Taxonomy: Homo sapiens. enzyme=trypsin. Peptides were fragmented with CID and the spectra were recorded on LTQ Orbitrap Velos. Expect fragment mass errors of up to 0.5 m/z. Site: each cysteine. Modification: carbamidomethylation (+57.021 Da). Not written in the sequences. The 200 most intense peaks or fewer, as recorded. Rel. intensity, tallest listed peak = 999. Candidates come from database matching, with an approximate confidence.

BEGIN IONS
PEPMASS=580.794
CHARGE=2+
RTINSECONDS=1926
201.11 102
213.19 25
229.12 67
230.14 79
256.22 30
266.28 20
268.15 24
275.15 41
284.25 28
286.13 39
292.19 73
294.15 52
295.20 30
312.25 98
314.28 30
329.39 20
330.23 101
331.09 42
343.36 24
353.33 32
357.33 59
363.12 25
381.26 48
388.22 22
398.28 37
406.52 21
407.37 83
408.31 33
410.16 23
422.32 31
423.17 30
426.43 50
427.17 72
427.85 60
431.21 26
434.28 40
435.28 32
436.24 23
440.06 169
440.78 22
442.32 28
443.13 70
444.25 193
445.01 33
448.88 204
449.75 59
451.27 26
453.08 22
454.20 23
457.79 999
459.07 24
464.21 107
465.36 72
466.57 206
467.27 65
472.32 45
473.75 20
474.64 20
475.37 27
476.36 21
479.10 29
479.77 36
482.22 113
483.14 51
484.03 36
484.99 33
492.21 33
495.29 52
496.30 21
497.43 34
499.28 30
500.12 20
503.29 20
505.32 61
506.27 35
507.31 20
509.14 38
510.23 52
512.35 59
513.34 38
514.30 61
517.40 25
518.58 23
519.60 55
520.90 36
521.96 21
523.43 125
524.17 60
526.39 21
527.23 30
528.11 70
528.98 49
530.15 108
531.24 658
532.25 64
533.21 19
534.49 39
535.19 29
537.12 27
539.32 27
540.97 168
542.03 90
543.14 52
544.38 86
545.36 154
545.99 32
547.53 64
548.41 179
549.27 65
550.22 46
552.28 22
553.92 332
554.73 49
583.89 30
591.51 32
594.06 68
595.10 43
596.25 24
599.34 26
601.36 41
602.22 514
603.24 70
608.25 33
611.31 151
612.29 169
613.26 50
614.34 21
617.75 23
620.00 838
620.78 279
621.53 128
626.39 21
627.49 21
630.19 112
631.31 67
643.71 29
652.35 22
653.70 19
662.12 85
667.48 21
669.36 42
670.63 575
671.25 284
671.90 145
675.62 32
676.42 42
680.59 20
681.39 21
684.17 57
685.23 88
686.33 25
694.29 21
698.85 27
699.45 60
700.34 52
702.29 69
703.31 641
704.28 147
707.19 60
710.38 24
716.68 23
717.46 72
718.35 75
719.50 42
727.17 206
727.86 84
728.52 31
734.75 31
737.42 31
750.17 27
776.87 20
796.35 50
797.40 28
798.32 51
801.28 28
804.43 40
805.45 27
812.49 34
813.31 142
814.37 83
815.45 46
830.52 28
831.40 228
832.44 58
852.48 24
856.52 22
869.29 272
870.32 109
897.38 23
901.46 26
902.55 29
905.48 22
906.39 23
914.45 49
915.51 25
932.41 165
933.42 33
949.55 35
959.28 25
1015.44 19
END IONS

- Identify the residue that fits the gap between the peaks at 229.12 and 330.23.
  The two peaks differ by 101.11; this matches threonine (T), residue mass 101.05.

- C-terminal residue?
  R (arginine).

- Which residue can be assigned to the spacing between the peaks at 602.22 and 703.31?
  The difference is 101.09, which corresponds to threonine (T), residue mass 101.05.

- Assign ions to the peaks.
  444.25 y4 | 531.24 y5 | 602.22 y6 | 703.31 y7 | 831.40 y8 | 932.41 y9 | 523.43 y10++ | 229.12 b2 | 330.23 b3 | 630.19 b6 | 457.79 y9-H2O++ | 612.29 b6-H2O | 201.11 a2 | 532.25 y5 isotope | 603.24 y6 isotope | 704.28 y7 isotope | 832.44 y8 isotope | 933.42 y9 isotope

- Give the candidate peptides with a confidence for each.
  DLTQTASSTAR[Label:13C(6)15N(4)]
Confidence: high
Close rivals: nothing close

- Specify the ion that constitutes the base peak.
  mz=457.79; ion=y9-H2O++; description=the last 9 residues (TQTASSTAR), charge 2+ after loss of water